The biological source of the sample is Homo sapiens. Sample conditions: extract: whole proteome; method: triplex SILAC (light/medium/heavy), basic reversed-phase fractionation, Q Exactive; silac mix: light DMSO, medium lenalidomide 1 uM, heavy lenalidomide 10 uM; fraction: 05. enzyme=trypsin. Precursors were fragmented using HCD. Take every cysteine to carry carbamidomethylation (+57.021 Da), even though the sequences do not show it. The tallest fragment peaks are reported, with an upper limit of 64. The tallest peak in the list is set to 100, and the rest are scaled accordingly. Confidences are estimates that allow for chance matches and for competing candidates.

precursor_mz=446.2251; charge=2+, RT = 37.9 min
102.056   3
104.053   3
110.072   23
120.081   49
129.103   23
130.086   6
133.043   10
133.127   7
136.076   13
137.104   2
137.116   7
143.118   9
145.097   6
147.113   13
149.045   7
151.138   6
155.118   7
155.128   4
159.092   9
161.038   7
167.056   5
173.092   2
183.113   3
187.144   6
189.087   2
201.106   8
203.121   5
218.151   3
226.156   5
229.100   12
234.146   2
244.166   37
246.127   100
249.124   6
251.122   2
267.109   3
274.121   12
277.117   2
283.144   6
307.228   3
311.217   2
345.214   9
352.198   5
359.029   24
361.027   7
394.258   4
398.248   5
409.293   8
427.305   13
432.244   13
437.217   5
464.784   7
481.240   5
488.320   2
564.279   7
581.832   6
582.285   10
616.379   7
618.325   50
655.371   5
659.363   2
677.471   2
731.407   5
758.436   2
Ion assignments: y1 = 147.113 | y2 = 244.166 | y3 = 345.214 | y4 = 432.244 | y5 = 618.325 | y6 = 731.407 | b2 = 274.121 | y1-H2O = 129.103 | y1-NH3 = 130.086 | y2-H2O = 226.156 | a1 = 133.043 | a2 = 246.127 | prec-H2O 2+ = 437.217 | internal ST = 189.087 | imm W = 159.092
Match: CIWSTPK
Certainty: 99%
Modifications: only the fixed ones; Elemental formula: C40H62N10O11S; Calculated monoisotopic mass: 890.4320 Da; Share of listed intensity explained: 46%; Cleavages seen: 6 of 6; Protein: Sp110 nuclear body protein (SP110, Q9HB58); Precursor neutral mass: 890.436 Da; Stretches of unproven order: none